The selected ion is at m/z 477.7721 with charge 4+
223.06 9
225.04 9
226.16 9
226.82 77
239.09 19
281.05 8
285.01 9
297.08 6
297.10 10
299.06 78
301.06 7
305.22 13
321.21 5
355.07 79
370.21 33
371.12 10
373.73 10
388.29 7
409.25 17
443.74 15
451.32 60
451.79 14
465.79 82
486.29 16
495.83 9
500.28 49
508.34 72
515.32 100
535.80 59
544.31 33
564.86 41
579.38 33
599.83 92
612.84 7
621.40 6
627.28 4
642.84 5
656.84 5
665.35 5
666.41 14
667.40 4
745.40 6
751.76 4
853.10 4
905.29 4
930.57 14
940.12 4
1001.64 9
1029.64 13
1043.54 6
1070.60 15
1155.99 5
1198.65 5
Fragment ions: 451.32 y1, 226.16 y1 2+, 508.34 y2, 579.38 y3, 370.21 b3 2+, 443.74 b4 2+, 500.28 b5 2+, 1070.60 b6, 535.80 b6 2+, 1198.65 b7, 599.83 b7 2+, 665.35 b8 2+, 656.84 b8-NH3 2+, 305.22 cleaved tag
Likeliest peptide: (tmtpro)-RYDFLAQMAGK(tmtpro) (prob. 0.99)
Formula: C74[13C]14H140N18[15N]4O22S
Calculated mass: 1907.0584 Da
Bond coverage: 8 of 10
Observed mass: 1907.059 Da

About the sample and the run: Proteolytic enzyme: trypsin. The instrument was Orbitrap Fusion Lumos.